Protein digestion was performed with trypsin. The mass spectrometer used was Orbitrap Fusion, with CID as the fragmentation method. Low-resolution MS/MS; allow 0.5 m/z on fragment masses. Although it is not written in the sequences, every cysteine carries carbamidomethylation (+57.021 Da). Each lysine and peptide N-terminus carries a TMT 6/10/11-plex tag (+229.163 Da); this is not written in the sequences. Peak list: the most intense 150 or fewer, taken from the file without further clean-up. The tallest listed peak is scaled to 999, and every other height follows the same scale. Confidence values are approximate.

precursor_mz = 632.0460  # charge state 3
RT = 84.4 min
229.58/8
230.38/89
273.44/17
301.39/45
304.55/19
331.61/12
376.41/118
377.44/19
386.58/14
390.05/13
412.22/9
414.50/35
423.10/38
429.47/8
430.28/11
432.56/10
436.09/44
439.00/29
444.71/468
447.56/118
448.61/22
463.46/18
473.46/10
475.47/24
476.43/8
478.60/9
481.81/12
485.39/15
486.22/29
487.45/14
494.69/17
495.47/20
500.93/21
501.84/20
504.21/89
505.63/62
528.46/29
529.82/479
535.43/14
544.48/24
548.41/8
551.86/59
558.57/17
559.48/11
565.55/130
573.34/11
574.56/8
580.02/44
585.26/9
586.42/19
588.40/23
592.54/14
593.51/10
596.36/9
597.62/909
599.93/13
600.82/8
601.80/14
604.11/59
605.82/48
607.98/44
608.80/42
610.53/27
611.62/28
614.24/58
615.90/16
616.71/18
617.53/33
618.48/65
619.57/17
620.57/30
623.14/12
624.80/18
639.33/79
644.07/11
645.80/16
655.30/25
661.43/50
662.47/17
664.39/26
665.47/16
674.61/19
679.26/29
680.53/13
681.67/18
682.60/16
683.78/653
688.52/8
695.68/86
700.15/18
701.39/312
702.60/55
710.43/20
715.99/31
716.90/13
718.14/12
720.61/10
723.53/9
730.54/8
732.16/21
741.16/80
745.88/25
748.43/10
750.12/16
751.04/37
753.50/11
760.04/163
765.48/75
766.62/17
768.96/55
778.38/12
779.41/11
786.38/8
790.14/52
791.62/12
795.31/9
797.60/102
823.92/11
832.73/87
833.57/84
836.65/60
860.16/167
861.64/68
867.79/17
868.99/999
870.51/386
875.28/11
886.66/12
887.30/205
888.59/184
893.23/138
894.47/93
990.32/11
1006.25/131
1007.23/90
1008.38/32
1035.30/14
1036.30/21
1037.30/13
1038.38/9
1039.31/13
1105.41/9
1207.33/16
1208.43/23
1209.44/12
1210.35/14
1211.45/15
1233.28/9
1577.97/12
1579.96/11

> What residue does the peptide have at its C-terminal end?
K, that is, lysine.

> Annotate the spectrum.
301.39  b1
376.41  y1
377.44  y1 13C
529.82  b6^2
565.55  b7^2
588.40  y6-H2O^2
597.62  y6^2
618.48  y3
619.57  y3 13C
683.78  y8^2
695.68  b9^2
701.39  b5
741.16  y9^2
751.04  b10-H2O^2
760.04  b10^2
765.48  y4
766.62  y4 13C
797.60  y10^2
836.65  y5

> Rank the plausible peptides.
ALDGDKAFLEK 99%